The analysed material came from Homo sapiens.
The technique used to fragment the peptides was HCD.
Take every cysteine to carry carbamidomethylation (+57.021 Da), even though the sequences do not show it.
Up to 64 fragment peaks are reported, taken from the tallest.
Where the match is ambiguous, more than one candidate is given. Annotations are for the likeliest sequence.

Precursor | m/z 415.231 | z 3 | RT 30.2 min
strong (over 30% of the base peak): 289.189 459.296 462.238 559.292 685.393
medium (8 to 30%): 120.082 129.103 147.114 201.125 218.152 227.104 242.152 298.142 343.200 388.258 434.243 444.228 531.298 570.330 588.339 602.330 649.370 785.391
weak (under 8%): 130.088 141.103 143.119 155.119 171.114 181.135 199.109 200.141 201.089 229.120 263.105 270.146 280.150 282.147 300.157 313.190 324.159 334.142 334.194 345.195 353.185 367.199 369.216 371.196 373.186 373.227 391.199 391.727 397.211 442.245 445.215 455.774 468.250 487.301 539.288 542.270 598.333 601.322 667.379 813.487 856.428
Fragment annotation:
462.238 b4
685.393 y7
559.292 b5
459.296 y5
289.189 y3
588.339 y6
388.258 y4
129.103 y1-H2O
218.152 y2
147.114 y1
570.330 y6-H2O
434.243 a4
531.298 a5
227.104 internal PE
298.142 internal PEA
242.152 internal AVA
343.200 y7++
120.082 Imm-F
785.391 b7
201.125 y2-NH3
444.228 b4-H2O
391.727 y8++
171.114 internal AV
280.150 b5++
397.211 internal PEAV
373.186 b3-H2O
130.088 y1-NH3
468.250 internal PEAVA
445.215 b4-NH3
324.159 internal PPE
856.428 b8
143.119 internal AV-CO
200.141 y2-H2O
391.199 b3
334.142 internal FDA
300.157 internal EAV
539.288 internal PEAVAA
263.105 internal FD
199.109 internal PE-CO
282.147 internal EAV-H2O
313.190 internal AVAA
667.379 y7-H2O
542.270 b5-NH3
371.196 internal EAVA
334.194 y7-H2O++
201.089 internal EA
Likeliest peptide: KFDAPPEAVAAK, probability 99%
Modified residues: none
Molecular formula: C57H90N14O17
Calculated mass: 1242.6608 Da
Bonds covered: 9 of 11
Protein match: Secretoglobin family 1D member 2 (SCGB1D2, O95969)
Residues: 48-59
Measured neutral mass: 1242.671 Da
Stretches of unproven order: K1-D3